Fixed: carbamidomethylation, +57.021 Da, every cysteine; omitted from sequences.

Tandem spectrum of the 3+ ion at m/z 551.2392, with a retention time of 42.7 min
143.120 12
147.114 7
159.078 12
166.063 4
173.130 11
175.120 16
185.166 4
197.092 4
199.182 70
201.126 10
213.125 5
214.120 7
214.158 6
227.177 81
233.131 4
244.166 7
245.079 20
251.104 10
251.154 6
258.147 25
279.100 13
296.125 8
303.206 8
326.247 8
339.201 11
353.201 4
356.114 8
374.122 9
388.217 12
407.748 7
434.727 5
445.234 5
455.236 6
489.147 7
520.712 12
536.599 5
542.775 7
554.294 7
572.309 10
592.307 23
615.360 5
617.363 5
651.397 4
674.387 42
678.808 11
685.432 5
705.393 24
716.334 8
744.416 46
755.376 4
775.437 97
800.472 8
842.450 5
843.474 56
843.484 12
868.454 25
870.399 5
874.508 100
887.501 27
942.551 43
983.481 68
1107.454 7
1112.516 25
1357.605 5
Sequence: IHHGFLYDEEDYN - high
Calculated mass: 1650.6951 Da
Precursor mass error: +0.4 ppm
Matched intensity: 22%
Cleavages seen: 9 of 12
Observed mass: 1650.696 Da
Residues whose order the peaks leave open: I1-H2, E10-D11, Y12-N13
Matched peaks:
  214.120 b4-H2O(2+)
  251.154 b2
  279.100 y2-NH3
  296.125 y2
  353.201 b6(2+)
  356.114 internal DEE-H2O
  374.122 internal DEE
  388.217 b3
  434.727 b7(2+)
  445.234 b4
  592.307 b5
  678.808 b11(2+)
  705.393 b6
  868.454 b7
  983.481 b8
  1112.516 b9

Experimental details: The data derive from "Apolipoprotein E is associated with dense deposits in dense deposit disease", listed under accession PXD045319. Origin (species): Homo sapiens. FFPE kidney sections; glomeruli laser-microdissected, heat-extracted in Tris/zwittergent, reduced (TCEP), alkylated, trypsin/LysC digested; nanoLC C18 80-min gradient, DDA on Orbitrap Exploris 480 or Q Exactive HF. Sample details: material: laser-microdissected glomeruli (FFPE kidney biopsy); clinical group: C3 glomerulonephritis. enzyme=trypsin.